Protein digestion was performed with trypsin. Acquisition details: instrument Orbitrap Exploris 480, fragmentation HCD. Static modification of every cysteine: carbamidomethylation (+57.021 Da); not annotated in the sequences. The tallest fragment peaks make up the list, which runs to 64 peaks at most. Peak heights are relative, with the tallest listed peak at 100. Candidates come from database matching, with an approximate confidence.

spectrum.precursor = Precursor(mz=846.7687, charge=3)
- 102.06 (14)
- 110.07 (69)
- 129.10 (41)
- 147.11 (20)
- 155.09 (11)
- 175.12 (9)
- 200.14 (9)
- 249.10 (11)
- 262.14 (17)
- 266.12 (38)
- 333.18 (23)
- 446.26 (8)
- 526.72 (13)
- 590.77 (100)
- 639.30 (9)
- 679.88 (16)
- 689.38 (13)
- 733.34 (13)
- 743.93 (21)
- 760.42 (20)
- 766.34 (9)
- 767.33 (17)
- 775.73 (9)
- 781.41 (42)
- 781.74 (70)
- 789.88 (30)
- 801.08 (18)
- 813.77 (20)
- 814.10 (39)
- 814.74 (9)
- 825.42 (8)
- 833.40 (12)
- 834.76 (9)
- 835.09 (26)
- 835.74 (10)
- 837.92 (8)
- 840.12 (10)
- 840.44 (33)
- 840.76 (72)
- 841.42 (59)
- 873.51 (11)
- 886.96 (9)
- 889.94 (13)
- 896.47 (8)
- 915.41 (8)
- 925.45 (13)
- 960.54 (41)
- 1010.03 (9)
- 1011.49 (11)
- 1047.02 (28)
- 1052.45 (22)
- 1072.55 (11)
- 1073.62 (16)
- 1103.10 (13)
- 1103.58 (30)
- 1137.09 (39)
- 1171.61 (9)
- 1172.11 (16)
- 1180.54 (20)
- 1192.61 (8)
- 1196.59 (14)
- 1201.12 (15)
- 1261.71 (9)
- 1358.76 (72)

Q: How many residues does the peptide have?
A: Number of residues: 24.

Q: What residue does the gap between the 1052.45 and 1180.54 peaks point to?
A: Observed difference: 128.09. Matching residue: lysine (K). Residue mass: 128.09.

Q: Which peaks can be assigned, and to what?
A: {"y1": 147.11, "y2": 262.14, "y3": 333.18, "y4": 446.26, "y7": 689.38, "y8": 760.42, "y9": 873.51, "y10": 960.54, "y11": 1073.62, "y13": 1261.71, "y14": 1358.76, "y14++": 679.88, "y15++": 743.93, "y22++": 1137.09, "y23++": 1201.12, "y23+++": 801.08, "b2": 266.12, "b9": 1052.45, "b9++": 526.72, "b10": 1180.54, "b10++": 590.77, "b11++": 639.30, "b13++": 733.34, "b14++": 789.88, "b15++": 833.40, "b16++": 889.94, "b17++": 925.45, "b19++": 1011.49, "b20++": 1047.02, "b23++": 1196.59, "y1-H2O": 129.10, "y23-NH3++": 1192.61, "b2-NH3": 249.10, "precursor-H2O+++": 840.76, "immonium E": 102.06, "immonium H": 110.07}

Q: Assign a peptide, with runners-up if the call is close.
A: HQEENKGNDKPSTISLATAAIADK
Confidence: 0.99